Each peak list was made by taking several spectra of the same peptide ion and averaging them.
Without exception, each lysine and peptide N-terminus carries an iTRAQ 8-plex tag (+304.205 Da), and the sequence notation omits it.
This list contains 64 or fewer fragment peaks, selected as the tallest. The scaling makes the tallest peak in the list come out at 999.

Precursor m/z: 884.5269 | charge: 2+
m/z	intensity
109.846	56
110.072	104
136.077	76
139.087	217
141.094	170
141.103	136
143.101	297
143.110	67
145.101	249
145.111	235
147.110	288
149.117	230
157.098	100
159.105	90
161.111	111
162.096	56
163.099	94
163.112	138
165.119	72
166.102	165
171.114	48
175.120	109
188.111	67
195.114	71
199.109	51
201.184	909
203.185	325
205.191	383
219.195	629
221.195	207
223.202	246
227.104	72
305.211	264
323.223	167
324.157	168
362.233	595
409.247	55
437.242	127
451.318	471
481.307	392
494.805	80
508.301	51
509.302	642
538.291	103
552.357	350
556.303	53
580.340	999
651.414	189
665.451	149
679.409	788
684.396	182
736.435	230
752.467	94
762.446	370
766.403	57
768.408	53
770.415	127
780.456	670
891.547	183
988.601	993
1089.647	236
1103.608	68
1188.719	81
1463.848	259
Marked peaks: 171.11 is AV internal; 195.11 is PP internal; 199.11 is TP internal; 227.10 is PE internal; 305.21 is tag ion; 324.16 is PPE internal; 362.23 is b1; 437.24 is PPEL internal; 451.32 is y1; 481.31 is a2; 494.81 is y6²⁺; 509.30 is b2; 538.29 is PPELT internal; 580.34 is b3; 651.41 is a4; 665.45 is y3; 679.41 is b4; 752.47 is a5; 762.45 is b5-H2O; 780.46 is b5; 891.55 is y5; 988.60 is y6; 1089.65 is y7; 1103.61 is b8; 1188.72 is y8
Possible identities:
1. GFAVTPPELTK (confidence 99%)
PTMs: only the fixed ones
Monoisotopic mass: 1767.0392 Da
Matched intensity: 52%
Bond coverage: 8 of 10
Source protein: 2,3-bisphosphoglycerate-dependent phosphoglycerate mutase (gpmA, P62707)
Location: 118-128

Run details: Species: Escherichia coli. The fragmentation method was HCD.